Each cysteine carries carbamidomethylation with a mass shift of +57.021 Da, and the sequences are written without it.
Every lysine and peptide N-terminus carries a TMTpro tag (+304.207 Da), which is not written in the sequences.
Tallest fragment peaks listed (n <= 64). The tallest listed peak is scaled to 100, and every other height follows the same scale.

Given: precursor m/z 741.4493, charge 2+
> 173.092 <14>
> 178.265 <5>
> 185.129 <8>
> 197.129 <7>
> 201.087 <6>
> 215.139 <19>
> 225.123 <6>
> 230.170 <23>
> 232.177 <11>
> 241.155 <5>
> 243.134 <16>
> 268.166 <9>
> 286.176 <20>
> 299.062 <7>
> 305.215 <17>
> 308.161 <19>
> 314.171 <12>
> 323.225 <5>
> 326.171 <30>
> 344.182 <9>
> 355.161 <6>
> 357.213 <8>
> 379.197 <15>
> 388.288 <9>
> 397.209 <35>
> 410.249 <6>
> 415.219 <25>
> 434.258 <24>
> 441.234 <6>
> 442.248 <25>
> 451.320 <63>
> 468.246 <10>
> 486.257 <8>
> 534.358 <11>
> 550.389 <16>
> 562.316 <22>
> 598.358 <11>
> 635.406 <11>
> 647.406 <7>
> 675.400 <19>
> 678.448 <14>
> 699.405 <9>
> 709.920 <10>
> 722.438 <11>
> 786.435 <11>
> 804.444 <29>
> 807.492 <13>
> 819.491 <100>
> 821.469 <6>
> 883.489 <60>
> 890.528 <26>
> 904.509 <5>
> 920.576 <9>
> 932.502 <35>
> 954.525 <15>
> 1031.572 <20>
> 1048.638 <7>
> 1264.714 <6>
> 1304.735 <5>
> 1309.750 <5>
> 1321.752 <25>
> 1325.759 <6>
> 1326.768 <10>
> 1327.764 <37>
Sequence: EQLEQVK
Confidence in the match: 99%
Competing matches: n/a
Modifications: only the fixed ones
Calculated monoisotopic mass: 1480.8746 Da
Precursor error: +6.3 ppm
Bond coverage: 6 of 6
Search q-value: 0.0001
Source protein: Dystrophin (Dmd, P11531)
Organism: Mus musculus
Order not shown by the fragments: none
Ion assignments: 451.320 (y_1), 932.502 (b_5), 804.444 (b_4), 434.258 (b_1), 562.316 (b_2), 1031.572 (b_6), 675.400 (b_3), 305.215 (cleaved tag), 550.389 (y_2), 678.448 (y_3), 807.492 (y_4), 786.435 (b_4-H2O), 920.576 (y_5), 647.406 (a_3), 1048.638 (y_6), 904.509 (a_5)

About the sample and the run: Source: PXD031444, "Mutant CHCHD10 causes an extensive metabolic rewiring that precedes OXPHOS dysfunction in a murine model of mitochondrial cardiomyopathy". Organism of origin: Mus musculus. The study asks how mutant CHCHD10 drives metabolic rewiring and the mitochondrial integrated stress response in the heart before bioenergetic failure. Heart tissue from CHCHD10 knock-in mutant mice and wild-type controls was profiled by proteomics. Heart tissue was minced, homogenized and lysed in 9 M urea, 50 mM Tris pH 8 with phosphatase and protease inhibitors. LC-MS/MS was run on an Orbitrap Fusion Lumos. Conditions of this sample: material: heart. Protease used: trypsin. Instrument and fragmentation method: Orbitrap Fusion Lumos, HCD.